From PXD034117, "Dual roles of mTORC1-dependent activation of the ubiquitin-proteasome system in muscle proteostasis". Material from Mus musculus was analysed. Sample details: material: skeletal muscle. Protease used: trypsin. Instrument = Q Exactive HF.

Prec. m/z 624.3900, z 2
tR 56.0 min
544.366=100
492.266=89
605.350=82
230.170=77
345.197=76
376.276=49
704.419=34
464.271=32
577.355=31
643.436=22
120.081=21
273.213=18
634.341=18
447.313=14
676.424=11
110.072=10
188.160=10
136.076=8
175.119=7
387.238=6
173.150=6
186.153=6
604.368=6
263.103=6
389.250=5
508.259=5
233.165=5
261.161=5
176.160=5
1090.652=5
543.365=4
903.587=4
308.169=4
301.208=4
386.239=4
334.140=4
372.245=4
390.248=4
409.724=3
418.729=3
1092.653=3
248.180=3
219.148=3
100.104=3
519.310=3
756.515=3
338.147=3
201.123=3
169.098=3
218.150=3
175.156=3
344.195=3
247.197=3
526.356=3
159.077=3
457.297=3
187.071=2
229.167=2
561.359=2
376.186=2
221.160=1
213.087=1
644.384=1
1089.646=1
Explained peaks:
  376.276 y1 +K[TMT6plex]
  447.313 y2 +A
  544.366 y3 +P
  643.436 y4 +V
  756.515 y5 +I
  903.587 y6 +F
  345.197 b1 +[TMT6plex]-D
  492.266 b2 +F
  605.350 b3 +I
  704.419 b4 +V
  526.356 y3-H2O
  464.271 a2
  577.355 a3
  676.424 a4
  169.098 internal-PA
  233.165 internal-FI-CO
  261.161 internal-FI
  120.081 immonium F
  230.170 whole tag
Plausible peptides: {"[TMT6plex]-DFIVPAK[TMT6plex]": 0.90}
PTMs: a TMT 6/10/11-plex tag on the N-terminus and a TMT 6/10/11-plex tag on K7
Explained intensity: 76%
Bond coverage: 6 of 6
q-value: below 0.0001